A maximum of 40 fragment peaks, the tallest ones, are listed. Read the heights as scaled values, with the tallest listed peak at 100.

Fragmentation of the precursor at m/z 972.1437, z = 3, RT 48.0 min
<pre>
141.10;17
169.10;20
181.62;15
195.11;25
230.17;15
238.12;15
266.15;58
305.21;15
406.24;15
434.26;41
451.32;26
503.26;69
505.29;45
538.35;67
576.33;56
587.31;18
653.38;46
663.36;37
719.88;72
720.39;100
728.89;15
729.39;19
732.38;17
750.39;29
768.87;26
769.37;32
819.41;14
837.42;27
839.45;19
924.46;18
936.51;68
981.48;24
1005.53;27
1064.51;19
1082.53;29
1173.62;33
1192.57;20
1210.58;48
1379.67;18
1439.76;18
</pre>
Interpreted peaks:
451.32  y1
538.35  y2
653.38  y3
839.45  y4
936.51  y5
768.87  y11++
434.26  b1
505.29  b2
576.33  b3
663.36  b4
750.39  b5
837.42  b6
924.46  b7
981.48  b8
1082.53  b9
1210.58  b10
1005.53  y6-H3PO4
503.26  y6-H3PO4++
1173.62  y8-H3PO4
587.31  y8-H3PO4++
719.88  y11-H3PO4++
732.38  b5-H2O
819.41  b6-H2O
1064.51  b9-H2O
1192.57  b10-H2O
141.10  int PA-CO
169.10  int PA
195.11  int PP
266.15  int PAP
305.21  cleaved tag
720.39  y11-H3PO4++ iso1
769.37  y11++ iso1
Call: [+304.2071]-EAASSSSGTQPAPPAPAS[+79.9663]PWDSK[+304.2071] 99%
Monoisotopic mass: 2913.4043 Da | Precursor mass error: +1.7 ppm | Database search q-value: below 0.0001 | Species: Homo sapiens | Order not fixed by the main ion series: P11-A12, P13-S18

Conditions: Organism of origin: Homo sapiens. Experimental condition: strain: RPE1; material: cells; tmt mix: wild type and Cdh1 mutant, barasertib and untreated. Proteolysis was carried out with trypsin. Instrument: Orbitrap Eclipse; fragmentation: HCD.